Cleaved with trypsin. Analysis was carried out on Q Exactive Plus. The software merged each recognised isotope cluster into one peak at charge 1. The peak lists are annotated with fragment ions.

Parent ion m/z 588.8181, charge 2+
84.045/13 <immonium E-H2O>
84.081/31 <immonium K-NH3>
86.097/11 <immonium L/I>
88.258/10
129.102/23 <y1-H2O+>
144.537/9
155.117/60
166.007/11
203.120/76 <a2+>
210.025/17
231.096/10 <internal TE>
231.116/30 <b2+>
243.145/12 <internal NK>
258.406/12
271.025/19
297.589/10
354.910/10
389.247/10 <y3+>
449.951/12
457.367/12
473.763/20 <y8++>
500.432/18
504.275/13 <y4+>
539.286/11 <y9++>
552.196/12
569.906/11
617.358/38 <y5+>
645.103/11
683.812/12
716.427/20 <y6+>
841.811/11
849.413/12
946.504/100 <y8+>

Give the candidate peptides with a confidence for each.
VMTEVLDNKK
Est. probability: 0.99